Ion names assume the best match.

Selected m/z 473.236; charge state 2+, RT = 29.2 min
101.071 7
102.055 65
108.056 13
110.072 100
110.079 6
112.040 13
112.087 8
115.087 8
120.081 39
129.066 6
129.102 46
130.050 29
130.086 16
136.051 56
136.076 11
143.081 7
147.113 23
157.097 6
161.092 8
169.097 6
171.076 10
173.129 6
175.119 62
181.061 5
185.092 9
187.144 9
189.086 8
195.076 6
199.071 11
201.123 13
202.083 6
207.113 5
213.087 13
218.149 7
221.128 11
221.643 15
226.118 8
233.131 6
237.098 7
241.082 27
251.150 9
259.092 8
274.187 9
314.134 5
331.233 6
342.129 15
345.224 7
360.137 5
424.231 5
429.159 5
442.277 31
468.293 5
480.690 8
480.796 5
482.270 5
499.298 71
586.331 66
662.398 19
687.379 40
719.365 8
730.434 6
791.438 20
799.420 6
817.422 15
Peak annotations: 175.119 (y1), 274.187 (y2), 345.224 (y3), 442.277 (y4), 221.643 (y4^2), 499.298 (y5), 586.331 (y6), 687.379 (y7), 130.050 (b1), 259.092 (b2), 360.137 (b3), 482.270 (y5-17), 241.082 (b2-18), 342.129 (b3-18), 429.159 (b4-18), 102.055 (a1), 161.092 (int. TS-28), 169.097 (int. PA), 171.076 (int. TS-18), 189.086 (int. TS), 226.118 (int. GPA), 112.087 (imm R-17)
Best hit: [Acetyl]-SETSGPAVR 99%
Calculated monoisotopic mass: 944.4563 Da | Intensity explained: 46% | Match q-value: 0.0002 | Species: Drosophila melanogaster | Order taken from the database: none

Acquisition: The sample material stems from Drosophila melanogaster. Digestion enzyme: trypsin. Which instrument and fragmentation? Q Exactive and HCD.